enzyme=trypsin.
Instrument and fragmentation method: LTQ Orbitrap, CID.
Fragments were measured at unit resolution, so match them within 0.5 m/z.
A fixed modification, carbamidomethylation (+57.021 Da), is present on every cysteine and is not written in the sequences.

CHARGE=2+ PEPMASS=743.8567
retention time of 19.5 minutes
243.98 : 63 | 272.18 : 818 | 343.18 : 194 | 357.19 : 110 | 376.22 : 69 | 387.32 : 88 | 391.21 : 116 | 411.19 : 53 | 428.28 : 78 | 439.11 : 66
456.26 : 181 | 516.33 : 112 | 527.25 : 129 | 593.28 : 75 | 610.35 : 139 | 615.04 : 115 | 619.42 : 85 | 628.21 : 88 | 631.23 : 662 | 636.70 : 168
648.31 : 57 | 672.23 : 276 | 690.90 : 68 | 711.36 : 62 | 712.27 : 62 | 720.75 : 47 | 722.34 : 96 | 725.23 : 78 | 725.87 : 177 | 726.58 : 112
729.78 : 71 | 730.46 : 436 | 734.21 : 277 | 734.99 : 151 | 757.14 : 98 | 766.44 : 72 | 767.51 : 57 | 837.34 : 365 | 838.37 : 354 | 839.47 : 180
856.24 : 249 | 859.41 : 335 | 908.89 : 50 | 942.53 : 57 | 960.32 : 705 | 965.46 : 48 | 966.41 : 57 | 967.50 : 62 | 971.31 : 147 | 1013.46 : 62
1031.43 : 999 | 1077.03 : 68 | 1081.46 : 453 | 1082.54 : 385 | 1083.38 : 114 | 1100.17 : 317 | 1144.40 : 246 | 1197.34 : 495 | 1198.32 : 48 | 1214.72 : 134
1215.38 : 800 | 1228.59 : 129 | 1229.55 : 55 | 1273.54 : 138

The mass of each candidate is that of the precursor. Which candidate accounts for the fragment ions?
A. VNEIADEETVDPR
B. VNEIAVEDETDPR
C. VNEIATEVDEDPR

The answer is C, VNEIATEVDEDPR. Matches (b and y ions) = 12 for A, 12 for B and 19 for C.

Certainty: 99%
Ions assigned:
  272.18 y2
  343.18 b3
  387.32 y3
  428.28 a4
  439.11 b4-NH3
  456.26 b4
  516.33 y4 or y9++
  527.25 b5
  610.35 b6-H2O
  628.21 b6
  631.23 y5
  730.46 y6
  757.14 b7
  856.24 b8
  859.41 y7
  942.53 y8-H2O
  960.32 y8
  971.31 b9
  1013.46 y9-H2O
  1031.43 y9
  1144.40 y10
  1215.38 b11
  1273.54 y11